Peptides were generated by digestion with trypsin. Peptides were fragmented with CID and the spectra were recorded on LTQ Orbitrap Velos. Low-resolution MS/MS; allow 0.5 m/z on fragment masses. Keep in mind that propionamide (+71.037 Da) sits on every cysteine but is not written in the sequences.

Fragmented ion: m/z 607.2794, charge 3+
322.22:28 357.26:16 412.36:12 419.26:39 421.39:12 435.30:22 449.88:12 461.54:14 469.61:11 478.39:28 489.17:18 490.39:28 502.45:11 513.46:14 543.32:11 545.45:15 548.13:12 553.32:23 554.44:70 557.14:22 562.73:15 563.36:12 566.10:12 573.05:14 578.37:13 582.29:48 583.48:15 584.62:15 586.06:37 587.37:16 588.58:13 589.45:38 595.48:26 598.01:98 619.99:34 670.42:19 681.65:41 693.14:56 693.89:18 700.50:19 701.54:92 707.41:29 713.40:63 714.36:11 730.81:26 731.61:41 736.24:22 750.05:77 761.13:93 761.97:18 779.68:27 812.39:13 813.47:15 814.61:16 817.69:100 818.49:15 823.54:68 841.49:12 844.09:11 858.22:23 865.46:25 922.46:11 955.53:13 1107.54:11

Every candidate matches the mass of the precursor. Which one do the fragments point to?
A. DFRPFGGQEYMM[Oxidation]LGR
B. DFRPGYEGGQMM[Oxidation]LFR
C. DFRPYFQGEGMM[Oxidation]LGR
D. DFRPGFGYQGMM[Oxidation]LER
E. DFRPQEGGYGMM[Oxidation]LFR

Choice B (DFRPGYEGGQMM[Oxidation]LFR).

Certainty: good
Explained peaks:
322.22: y2 +FR
435.30: y3 +L
582.29: y4 +M[Oxidation]
713.40: y5 +M
357.26: y5(2+)
841.49: y6 +Q
421.39: y6(2+)
449.88: y7(2+) +G
955.53: y8 +G
478.39: y8(2+)
701.54: y12(2+)
779.68: y13(2+) +R
419.26: b3 +DFR
865.46: b7
922.46: b8 +G
490.39: b9(2+) +G
1107.54: b10 +Q
554.44: b10(2+)
619.99: b11(2+) +M
693.14: b12(2+) +M[Oxidation]
750.05: b13(2+) +L
823.54: b14(2+) +F
583.48: y4 isotope
714.36: y5 isotope